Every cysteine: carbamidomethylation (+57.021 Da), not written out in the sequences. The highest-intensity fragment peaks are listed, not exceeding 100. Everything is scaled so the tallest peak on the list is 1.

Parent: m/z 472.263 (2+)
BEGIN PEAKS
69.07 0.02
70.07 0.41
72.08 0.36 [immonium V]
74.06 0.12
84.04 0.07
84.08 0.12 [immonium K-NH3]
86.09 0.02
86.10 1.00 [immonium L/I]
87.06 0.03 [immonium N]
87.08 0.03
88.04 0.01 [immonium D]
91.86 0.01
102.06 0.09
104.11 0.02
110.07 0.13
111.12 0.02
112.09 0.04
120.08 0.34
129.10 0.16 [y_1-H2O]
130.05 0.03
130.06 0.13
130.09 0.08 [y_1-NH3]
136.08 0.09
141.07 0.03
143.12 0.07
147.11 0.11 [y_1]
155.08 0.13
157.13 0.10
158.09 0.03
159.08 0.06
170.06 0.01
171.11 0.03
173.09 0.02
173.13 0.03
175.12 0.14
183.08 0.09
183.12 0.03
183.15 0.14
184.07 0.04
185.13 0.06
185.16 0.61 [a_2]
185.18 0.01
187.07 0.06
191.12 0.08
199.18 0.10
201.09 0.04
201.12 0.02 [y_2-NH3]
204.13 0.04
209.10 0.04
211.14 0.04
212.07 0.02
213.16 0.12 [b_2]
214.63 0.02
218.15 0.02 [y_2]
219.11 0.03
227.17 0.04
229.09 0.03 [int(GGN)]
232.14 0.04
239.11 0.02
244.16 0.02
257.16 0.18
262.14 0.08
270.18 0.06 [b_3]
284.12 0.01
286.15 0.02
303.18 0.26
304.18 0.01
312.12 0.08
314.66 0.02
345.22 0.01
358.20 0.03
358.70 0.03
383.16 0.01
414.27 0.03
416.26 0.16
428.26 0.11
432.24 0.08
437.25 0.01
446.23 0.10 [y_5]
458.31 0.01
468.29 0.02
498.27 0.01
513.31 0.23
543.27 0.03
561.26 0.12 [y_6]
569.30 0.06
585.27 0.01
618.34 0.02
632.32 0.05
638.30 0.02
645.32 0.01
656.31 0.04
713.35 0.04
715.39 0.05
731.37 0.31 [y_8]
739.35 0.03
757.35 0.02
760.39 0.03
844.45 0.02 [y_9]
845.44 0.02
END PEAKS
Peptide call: VIGIDGGNAK
Chance of being right: 99%
Runners-up: none
PTMs: none | Formula: C40H70N12O14 | Share of listed intensity explained: 40% | Cleavages seen: 7 of 9 | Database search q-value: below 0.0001 | Source protein: Alcohol dehydrogenase 5 (ADH5, P38113) | Location: 201-210 | Taxon: Saccharomyces cerevisiae | Neutral mass: 942.511 Da | Order not shown by the fragments: G6-N8

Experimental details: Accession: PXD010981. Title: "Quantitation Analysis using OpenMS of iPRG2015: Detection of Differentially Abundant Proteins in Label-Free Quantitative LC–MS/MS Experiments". The biological source of the sample is Saccharomyces cerevisiae. Experimental condition: strain: S288c (ATCC 204508); material: tryptic digest of whole cells with spiked-in protein digests; spike-in mixture: sample 1. Cleavage enzyme: trypsin. Setup: Q Exactive, HCD.